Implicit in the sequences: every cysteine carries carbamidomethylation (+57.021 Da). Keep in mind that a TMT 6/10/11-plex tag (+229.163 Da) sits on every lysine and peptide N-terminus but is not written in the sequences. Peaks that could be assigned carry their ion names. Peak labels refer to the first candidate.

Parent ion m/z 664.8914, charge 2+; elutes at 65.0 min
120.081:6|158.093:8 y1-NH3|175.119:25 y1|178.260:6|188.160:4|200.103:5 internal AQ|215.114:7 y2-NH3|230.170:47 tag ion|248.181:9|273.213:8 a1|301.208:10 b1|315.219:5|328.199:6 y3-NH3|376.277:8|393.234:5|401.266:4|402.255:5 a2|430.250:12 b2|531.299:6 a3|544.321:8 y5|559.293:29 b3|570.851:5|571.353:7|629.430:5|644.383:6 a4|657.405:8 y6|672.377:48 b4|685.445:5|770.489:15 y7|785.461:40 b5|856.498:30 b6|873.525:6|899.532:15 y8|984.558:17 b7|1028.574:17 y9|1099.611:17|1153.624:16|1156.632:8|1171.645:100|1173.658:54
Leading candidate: AEELLAQLGR (0.99)
Molecular formula: C55[13C]4H102N15[15N]O18
Theoretical neutral mass: 1327.7663 Da
Precursor mass error: +1.5 ppm
Share of listed intensity explained: 58%
Bonds covered: 8 of 9
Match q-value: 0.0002
Order not shown by the fragments: L8-G9

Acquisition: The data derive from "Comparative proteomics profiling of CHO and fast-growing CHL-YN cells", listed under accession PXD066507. Organism of origin: Cricetulus griseus. Recorded for this sample: tmt channels: CHO-K1-IgG cells, CHL-YN-IgG cells, lung tissue (triplicates); fraction: 12. The proteins were cleaved with trypsin. Mass spectrometer: Orbitrap Fusion Lumos. Fragmentation method: HCD.